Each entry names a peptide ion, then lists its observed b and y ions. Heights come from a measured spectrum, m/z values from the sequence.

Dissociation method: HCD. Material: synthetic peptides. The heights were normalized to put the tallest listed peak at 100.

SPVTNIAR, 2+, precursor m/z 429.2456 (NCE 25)
<pre>
- [175.119,7] y1
- [185.092,31] b2
- [246.156,5] y2
- [284.160,13] b3
- [287.669,1] y5 2+
- [337.203,3] y6 2+
- [359.240,6] y3
- [385.208,4] b4
- [385.730,68] y7 2+
- [473.283,24] y4
- [499.251,1] b5
- [574.331,100] y5
- [612.335,1] b6
- [673.399,58] y6
- [683.372,1] b7
- [770.452,4] y7
</pre>

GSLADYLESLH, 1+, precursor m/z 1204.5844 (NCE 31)
<pre>
- [156.077,100] y1
- [258.145,8] b3
- [269.161,29] y2
- [329.182,9] b4
- [356.193,68] y3
- [444.209,25] b5
- [485.235,55] y4
- [598.320,36] y5
- [607.272,38] b6
- [720.356,25] b7
- [761.383,42] y6
- [849.399,15] b8
- [876.410,15] y7
- [936.431,14] b9
- [947.447,8] y8
- [1049.515,5] b10
- [1060.531,3] y9
</pre>

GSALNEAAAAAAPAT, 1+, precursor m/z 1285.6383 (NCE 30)
<pre>
- [216.098,6] b3
- [288.155,65] y3
- [329.182,9] b4
- [359.193,17] y4
- [572.267,29] b6
- [643.305,33] b7
- [714.342,69] b8
- [785.379,72] b9
- [856.416,100] b10
- [927.453,85] b11
- [998.490,34] b12
</pre>

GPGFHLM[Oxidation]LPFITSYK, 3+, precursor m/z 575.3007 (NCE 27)
<pre>
- [147.113,5] y1
- [155.081,13] b2
- [212.103,3] b3
- [306.174,3] y5 2+
- [310.176,6] y2
- [378.679,29] b7 2+
- [397.208,8] y3
- [428.234,98] y7 2+
- [435.221,28] b8 2+
- [483.747,23] b9 2+
- [496.230,3] b5
- [498.256,30] y4
- [557.281,15] b10 2+
- [558.294,5] y9 2+
- [609.314,4] b6
- [611.340,39] y5
- [613.823,2] b11 2+
- [614.836,2] y10 2+
- [664.347,3] b12 2+
- [683.365,8] y11 2+
- [756.350,28] b7
- [756.900,5] y12 2+
- [758.408,38] y6
- [785.410,69] y13 2+
- [833.937,3] y14 2+
- [855.461,100] y7
- [869.434,43] b8
- [968.545,8] y8
- [1113.555,6] b10
- [1115.581,4] y9
</pre>

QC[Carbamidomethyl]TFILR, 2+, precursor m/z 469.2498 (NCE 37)
<pre>
- [175.119,85] y1
- [274.681,2] y4 2+
- [288.203,68] y2
- [289.096,6] b2
- [390.144,1] b3
- [401.287,77] y3
- [548.355,71] y4
- [649.403,100] y5
- [763.381,1] b6
- [809.434,20] y6
</pre>

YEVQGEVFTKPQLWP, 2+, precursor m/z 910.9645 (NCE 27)
<pre>
- [116.071,17] y1
- [293.113,100] b2
- [302.150,46] y2
- [392.182,33] b3
- [520.240,24] b4
- [577.262,8] b5
- [640.345,28] y5
- [706.304,30] b6
- [760.393,7] b13 2+
- [768.440,21] y6
- [805.373,41] b7
- [853.433,32] b14 2+
- [869.488,14] y7
- [952.441,17] b8
- [1016.556,41] y8
- [1053.489,7] b9
- [1115.625,31] y9
- [1181.584,6] b10
- [1244.667,8] y10
- [1301.689,51] y11
- [1406.695,13] b12
- [1429.747,16] y12
- [1519.779,54] b13
- [1705.858,6] b14
</pre>

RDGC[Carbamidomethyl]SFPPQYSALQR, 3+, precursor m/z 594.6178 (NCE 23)
<pre>
- [175.119,2] y1
- [288.613,1] b5 2+
- [303.178,1] y2
- [362.148,4] b6 2+
- [369.201,2] y6 2+
- [410.674,5] b7 2+
- [416.262,2] y3
- [459.200,1] b8 2+
- [481.756,3] y8 2+
- [487.299,4] y4
- [489.187,1] b4
- [523.230,5] b9 2+
- [530.283,100] y9 2+
- [574.331,10] y5
- [576.219,9] b5
- [603.817,1] y10 2+
- [604.761,5] b10 2+
- [648.277,2] b11 2+
- [723.288,63] b6
- [737.394,14] y6
- [865.453,3] y7
- [962.505,18] y8
- [1045.452,3] b9
- [1059.558,7] y9
</pre>

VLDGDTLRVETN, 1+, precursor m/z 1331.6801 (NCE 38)
<pre>
- [133.061,7] y1
- [213.160,29] b2
- [234.108,10] y2
- [328.187,11] b3
- [385.208,10] b4
- [500.235,17] b5
- [601.283,56] b6
- [714.367,19] b7
- [731.405,10] y6
- [832.452,81] y7
- [870.468,34] b8
- [1004.501,100] y9
- [1098.579,31] b10
- [1119.528,9] y10
- [1199.627,13] b11
</pre>

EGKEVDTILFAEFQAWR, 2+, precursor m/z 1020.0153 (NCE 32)
<pre>
- [175.119,19] y1
- [315.166,18] b3
- [361.198,11] y2
- [432.235,15] y3
- [444.209,58] b4
- [543.277,41] b5
- [560.294,13] y4
- [658.304,25] b6
- [707.362,31] y5
- [759.352,10] b7
- [836.405,36] y6
- [872.436,18] b8
- [907.442,58] y7
- [926.983,5] y15 2+
- [955.494,3] y16 2+
- [985.520,10] b9
- [1054.510,85] y8
- [1132.589,6] b10
- [1167.595,100] y9
- [1203.626,3] b11
- [1280.679,29] y10
- [1332.668,2] b12
- [1381.726,35] y11
- [1479.737,3] b13
- [1496.753,40] y12
- [1595.822,15] y13
- [1724.864,7] y14
</pre>

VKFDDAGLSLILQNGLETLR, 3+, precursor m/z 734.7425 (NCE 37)
<pre>
- [175.119,34] y1
- [228.171,9] b2
- [288.203,9] y2
- [375.239,2] b3
- [389.251,28] y3
- [465.754,1] y8 2+
- [467.237,2] b9 2+
- [490.266,5] b4
- [518.293,31] y4
- [523.779,1] b10 2+
- [605.293,8] b5
- [631.377,12] y5
- [676.330,7] b6
- [688.399,59] y6
- [733.352,12] b7
- [786.425,8] b15 2+
- [802.442,100] y7
- [846.436,17] b8
- [914.494,22] y17 2+
- [930.500,87] y8
- [933.468,30] b9
- [1043.584,72] y9
- [1046.552,37] b10
- [1156.668,12] y10
- [1159.636,15] b11
- [1269.753,2] y11
</pre>

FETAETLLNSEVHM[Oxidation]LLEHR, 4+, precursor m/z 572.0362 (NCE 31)
<pre>
- [175.119,7] y1
- [277.118,16] b2
- [312.178,12] y2
- [378.166,5] b3
- [407.716,3] y6 2+
- [422.880,4] y10 3+
- [441.220,12] y3
- [449.203,4] b4
- [476.245,9] y7 2+
- [525.779,12] y8 2+
- [554.305,5] y4
- [578.246,5] b5
- [590.301,7] y9 2+
- [633.817,38] y10 2+
- [667.389,5] y5
- [679.293,20] b6
- [690.838,100] y11 2+
- [747.380,55] y12 2+
- [792.377,11] b7
- [803.922,6] y13 2+
- [814.424,6] y6
- [854.446,5] y14 2+
- [918.967,5] y15 2+
- [951.483,7] y7
</pre>

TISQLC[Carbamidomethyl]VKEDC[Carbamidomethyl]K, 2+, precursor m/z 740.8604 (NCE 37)
<pre>
- [147.113,63] y1
- [215.139,75] b2
- [307.143,100] y2
- [422.170,27] y3
- [551.213,57] y4
- [633.794,14] y10 2+
- [679.308,92] y5
- [778.376,40] y6
- [938.407,91] y7
- [1051.491,45] y8
- [1266.582,72] y10
</pre>